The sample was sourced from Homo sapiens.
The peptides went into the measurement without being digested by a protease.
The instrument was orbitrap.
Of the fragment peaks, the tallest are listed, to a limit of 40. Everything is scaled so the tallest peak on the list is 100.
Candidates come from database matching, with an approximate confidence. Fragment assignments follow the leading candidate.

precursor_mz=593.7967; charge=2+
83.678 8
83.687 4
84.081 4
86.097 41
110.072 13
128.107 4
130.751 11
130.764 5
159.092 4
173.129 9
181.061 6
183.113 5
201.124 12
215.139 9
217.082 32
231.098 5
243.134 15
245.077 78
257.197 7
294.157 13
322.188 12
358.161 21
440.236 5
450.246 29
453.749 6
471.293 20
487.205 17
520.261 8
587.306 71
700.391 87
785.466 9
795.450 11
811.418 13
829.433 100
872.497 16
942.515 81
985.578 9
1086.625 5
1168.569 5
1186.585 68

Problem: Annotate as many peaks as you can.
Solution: 86.10 imm L/I | 110.07 imm H | 215.14 int. EL-CO | 217.08 a_2 | 243.13 int. EL | 245.08 b_2 | 294.16 y_4++ | 322.19 y_2 | 358.16 b_3 | 450.25 y_3 | 487.21 b_4 | 587.31 y_4 | 700.39 y_5 | 811.42 y_6-H2O | 829.43 y_6 | 942.52 y_7 | 1186.59 p

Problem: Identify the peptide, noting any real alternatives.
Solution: DELELHQRF (prob. 0.99)

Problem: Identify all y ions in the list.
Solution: y2, y3, y4, y5, y6 and y7.

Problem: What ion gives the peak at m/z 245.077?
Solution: m/z 245.077 represents b_2, namely the first 2 residues (DE), charge 1+.

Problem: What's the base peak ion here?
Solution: At m/z 829.433 the ion is y_6, which denotes the last 6 residues (ELHQRF), charge 1+.